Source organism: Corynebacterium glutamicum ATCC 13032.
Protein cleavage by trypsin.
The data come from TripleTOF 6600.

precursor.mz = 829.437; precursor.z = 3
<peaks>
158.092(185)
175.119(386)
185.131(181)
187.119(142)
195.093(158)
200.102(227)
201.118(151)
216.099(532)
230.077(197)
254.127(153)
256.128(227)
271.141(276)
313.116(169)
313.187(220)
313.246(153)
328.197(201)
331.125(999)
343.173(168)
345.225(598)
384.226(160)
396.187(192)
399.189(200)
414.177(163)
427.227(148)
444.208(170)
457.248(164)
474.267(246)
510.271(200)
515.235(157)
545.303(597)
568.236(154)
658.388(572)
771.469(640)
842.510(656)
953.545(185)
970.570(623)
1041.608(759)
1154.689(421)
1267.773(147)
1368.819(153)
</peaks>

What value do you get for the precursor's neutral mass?
2485.289 Da; that is (m/z − 1.00728) times 3.

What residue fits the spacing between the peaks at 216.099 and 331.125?
The gap comes to 115.026. The residue that fits is aspartate (D), residue mass 115.027.

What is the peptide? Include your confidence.
TNDIAGDGTTTATLLAQALIAEGLR
Assignment confidence: 0.99

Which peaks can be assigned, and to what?
b3 331.13, y10 1041.61, y8 842.51, y7 771.47, y9 970.57, y3 345.23, y5 545.30, y6 658.39, b2 216.10, y11 1154.69, y1 175.12, internal-AQA 271.14, y4 474.27, internal-AQ 200.10, internal-LAQ 313.19, y3-NH3 328.20, internal-ND 230.08, y1-NH3 158.09, y9-NH3 953.55, b4 444.21, b3-H2O 313.12, internal-LAQA 384.23, y13 1368.82, y12 1267.77

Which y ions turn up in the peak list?
y1, y3, y4, y5, y6, y7, y8, y9, y10, y11, y12 and y13.